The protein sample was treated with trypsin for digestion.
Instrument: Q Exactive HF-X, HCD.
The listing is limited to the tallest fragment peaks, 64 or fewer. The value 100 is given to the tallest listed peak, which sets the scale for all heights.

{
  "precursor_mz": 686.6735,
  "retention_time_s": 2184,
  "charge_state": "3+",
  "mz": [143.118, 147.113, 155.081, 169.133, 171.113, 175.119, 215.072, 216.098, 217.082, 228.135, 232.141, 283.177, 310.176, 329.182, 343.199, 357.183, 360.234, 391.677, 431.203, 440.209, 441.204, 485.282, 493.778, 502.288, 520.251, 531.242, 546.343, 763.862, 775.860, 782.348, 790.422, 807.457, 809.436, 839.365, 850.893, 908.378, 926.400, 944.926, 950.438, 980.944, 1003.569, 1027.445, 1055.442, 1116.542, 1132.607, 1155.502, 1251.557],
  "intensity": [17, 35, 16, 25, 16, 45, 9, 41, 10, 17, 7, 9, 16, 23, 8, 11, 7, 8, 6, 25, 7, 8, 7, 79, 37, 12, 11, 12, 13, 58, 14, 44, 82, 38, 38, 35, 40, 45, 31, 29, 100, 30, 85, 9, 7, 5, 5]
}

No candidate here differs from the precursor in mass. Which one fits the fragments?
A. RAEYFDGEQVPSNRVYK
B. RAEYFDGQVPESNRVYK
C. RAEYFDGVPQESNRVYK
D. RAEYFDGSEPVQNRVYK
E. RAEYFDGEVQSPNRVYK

D, i.e. RAEYFDGSEPVQNRVYK.

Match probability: 0.99
What each peak is: {"y1 +K": 147.11, "y2 +Y": 310.18, "y4^2 +RV": 283.18, "y8": 1003.57, "y8^2": 502.29, "y9 +E": 1132.61, "b4": 520.25, "b6 +FD": 782.35, "b6^2": 391.68, "b7 +G": 839.37, "b8 +S": 926.40, "b9 +E": 1055.44, "b11 +PV": 1251.56, "y6-NH3": 790.42, "y8-NH3^2": 493.78, "a9": 1027.45, "internal SE": 217.08, "internal VQ": 228.14}